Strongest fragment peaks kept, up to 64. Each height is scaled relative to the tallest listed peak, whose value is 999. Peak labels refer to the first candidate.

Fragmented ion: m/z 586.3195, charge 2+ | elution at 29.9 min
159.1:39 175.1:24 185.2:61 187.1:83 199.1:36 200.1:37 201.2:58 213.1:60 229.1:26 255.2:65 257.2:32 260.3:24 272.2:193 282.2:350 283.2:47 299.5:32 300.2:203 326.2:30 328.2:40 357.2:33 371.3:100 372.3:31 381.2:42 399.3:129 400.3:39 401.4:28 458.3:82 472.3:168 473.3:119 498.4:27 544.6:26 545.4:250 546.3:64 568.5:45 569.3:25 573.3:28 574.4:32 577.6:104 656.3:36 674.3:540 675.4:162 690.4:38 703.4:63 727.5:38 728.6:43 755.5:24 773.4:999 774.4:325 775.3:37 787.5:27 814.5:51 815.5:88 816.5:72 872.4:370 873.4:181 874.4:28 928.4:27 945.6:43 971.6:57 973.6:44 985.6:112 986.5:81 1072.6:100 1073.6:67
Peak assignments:
- a2, 159.1
- y1, 175.1
- b2, 187.1
- y2-NH3, 255.2
- y2, 272.2
- b3-H2O, 282.2
- b3, 300.2
- a4, 371.3
- b4-H2O, 381.2
- b4, 399.3
- b4 iso1, 400.3
- y4, 458.3
- b5, 498.4
- y5, 545.4
- y5 iso1, 546.3
- p-H2O 2+, 577.6
- y6-H2O, 656.3
- y6, 674.3
- y6 iso1, 675.4
- y7-H2O, 755.5
- y7, 773.4
- y7 iso1, 774.4
- y8, 872.4
- y8 iso1, 873.4
- y9, 985.6
- y9 iso1, 986.5
- y10, 1072.6
- y10 iso1, 1073.6
Proposed sequence: VSLVVESGEPR
P(correct): 99%
Modifications: none
Chemical formula: C50H86N14O18
Calculated monoisotopic mass: 1170.6245 Da
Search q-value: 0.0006
Precursor neutral mass: 1170.624 Da
Residues the ladder does not order: G8-E9

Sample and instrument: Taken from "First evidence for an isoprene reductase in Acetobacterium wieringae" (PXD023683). Conditions of this sample: organism: enrichment culture (Acetobacterium wieringae and Comamonas sp.); material: cells; medium: H2/bicarbonate minimal medium; treatment: isoprene; time: 10 days. Digested with trypsin. Instrument = Orbitrap Fusion Lumos; fragmentation = HCD. Expect fragment mass errors of up to 0.5 m/z.